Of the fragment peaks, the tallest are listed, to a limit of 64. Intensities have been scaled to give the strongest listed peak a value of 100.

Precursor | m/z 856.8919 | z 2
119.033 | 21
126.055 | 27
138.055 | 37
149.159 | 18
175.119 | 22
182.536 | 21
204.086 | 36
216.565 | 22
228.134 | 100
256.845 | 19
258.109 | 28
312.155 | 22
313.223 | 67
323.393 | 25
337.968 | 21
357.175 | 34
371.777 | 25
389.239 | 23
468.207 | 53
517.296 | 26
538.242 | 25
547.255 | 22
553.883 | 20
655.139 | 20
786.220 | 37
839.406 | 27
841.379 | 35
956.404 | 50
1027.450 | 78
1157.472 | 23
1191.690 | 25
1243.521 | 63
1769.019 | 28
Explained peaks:
228.13 b3
357.18 internal-GGLE
841.38 y7
956.40 y8
1027.45 y9
1243.52 y11
Peptide matches: {"LGGLESEADYSYSGHK": "90%"}
Modified residues: none | Molecular formula: C74H109N19O28 | Monoisotopic mass: 1711.7689 Da | Error: +0.2 ppm | Explained intensity: 33% | Cleavages seen: 5 of 15 | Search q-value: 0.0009 | Neutral mass: 1711.769 Da | Residues the ladder does not order: L1-G3, L4-E5, S6-E7, Y10-K16

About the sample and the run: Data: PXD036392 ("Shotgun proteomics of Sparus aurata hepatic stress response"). Sample: Sparus aurata. The sample: material: liver; trial: overcrowding; time: 54 days. The proteins had been digested by trypsin. Tandem mass spectra were obtained on Q Exactive.